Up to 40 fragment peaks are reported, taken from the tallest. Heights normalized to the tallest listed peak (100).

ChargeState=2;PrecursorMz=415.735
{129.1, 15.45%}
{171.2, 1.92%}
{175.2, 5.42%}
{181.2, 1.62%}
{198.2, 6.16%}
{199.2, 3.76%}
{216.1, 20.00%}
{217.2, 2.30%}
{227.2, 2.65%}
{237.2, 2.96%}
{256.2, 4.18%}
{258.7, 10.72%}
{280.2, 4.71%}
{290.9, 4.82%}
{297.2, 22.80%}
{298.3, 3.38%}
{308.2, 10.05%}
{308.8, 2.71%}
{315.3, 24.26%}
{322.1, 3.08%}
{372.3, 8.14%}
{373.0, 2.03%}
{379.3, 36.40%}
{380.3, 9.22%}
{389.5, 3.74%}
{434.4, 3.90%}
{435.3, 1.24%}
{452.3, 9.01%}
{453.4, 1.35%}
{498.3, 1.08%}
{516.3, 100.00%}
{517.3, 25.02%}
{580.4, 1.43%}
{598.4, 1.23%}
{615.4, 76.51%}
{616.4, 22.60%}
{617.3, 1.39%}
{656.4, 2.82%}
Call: SKVHGFR - confident, 99%
Modifications: none; Calculated mass: 829.4559 Da; Species: Bacillus subtilis
Matched peaks: 516.3: y4 | 615.4: y5 | 379.3: y3 | 517.3: y4 isotope | 315.3: b3 | 297.2: b3-18 | 616.4: y5 isotope | 216.1: b2 | 258.7: y4(2+) | 308.2: y5(2+) | 380.3: y3 isotope | 452.3: b4 | 372.3: y6(2+) | 198.2: b2-18 | 175.2: y1 | 434.4: b4-18 | 322.1: y2 | 656.4: b6 | 453.4: b4 isotope

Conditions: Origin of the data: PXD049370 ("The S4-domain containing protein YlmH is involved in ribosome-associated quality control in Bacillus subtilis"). Biological source: Bacillus subtilis subsp. subtilis str. 168. The sample: strain: 168; material: cells; medium: LB; extract: anti-FLAG affinity pull-down, in-gel tryptic digest. The enzyme used for digestion was trypsin. Spectra were acquired on Q Exactive Plus. Fragment masses are of low resolution, good to about 0.5 m/z.